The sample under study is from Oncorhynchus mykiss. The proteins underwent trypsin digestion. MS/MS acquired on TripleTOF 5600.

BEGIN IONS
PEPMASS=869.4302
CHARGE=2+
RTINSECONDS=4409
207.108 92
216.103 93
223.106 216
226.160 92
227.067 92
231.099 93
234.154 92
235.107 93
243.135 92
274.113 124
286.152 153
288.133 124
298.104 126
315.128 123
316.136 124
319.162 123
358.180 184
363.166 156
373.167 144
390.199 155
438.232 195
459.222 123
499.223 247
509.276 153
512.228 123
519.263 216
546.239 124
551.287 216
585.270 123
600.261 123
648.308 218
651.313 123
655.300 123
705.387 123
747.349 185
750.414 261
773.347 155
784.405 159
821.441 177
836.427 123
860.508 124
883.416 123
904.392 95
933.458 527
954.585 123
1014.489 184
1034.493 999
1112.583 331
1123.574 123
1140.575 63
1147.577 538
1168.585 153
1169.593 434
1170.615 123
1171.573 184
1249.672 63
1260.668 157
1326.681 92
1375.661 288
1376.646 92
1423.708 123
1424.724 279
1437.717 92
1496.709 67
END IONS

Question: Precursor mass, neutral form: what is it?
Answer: In daltons, 1736.846, from (m/z − 1.00728) × 2.

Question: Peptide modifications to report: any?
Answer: No, nothing to report.

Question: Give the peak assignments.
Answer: 747.349 [y6] | 933.458 [y7] | 1034.493 [y8] | 1147.577 [y9] | 1260.668 [y10] | 1375.661 [y11] | 235.107 [b2] | 363.166 [b3] | 286.152 [y2-NH3] | 315.128 [internal AQD]

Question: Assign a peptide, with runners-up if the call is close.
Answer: YAQDLLTWVEESQR (confidence 99%)

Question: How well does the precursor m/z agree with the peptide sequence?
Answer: Calculated m/z 869.4258 implies an error of +5.1 ppm.

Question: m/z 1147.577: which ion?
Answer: That's y9 at m/z 1147.577, in other words the last 9 residues (LTWVEESQR), charge 1+.

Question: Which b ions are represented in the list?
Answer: b2 and b3.

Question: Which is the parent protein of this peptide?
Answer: Plectin b (A0A8C7UZJ9), residues 1401 to 1414; number of other genes with the same peptide: 12.